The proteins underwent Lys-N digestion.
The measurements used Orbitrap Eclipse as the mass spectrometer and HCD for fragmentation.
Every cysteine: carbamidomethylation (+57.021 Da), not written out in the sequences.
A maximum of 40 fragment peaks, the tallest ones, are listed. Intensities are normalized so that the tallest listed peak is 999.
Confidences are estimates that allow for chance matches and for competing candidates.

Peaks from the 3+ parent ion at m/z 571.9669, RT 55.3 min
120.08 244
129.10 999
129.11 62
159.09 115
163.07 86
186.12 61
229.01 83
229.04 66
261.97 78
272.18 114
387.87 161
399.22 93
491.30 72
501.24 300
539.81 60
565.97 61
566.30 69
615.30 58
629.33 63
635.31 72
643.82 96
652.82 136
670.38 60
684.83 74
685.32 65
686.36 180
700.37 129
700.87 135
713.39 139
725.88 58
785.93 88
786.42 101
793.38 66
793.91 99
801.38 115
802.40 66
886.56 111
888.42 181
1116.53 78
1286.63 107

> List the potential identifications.
KWIGLDLSN(+0.98)GKPRDN
Probability correct: 99%
Alternative assignments: none

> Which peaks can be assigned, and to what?
imm. R 129.11 | imm. W 159.09 | int. IGLD 399.22 | y4 501.24 | p-H2O 3+ 565.97 | p-NH3 3+ 566.30 | y11 2+ 615.30 | y5 629.33 | y12-NH3 2+ 635.31 | y12 2+ 643.82 | y6 686.36 | y13 2+ 700.37 | y13 2+ 13C 700.87 | b6 713.39 | y7 801.38 | y8 888.42 | y10 1116.53 | y12 1286.63

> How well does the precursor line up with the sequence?
Since the calculated m/z is 571.9688, the error works out to -3.3 ppm.

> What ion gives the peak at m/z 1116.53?
m/z 1116.53 corresponds to y10, i.e. the last 10 residues (DLSNGKPRDN), charge 1+.

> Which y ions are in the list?
y4, y5, y6, y7, y8, y10, y11, y12 and y13.

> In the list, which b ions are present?
b6.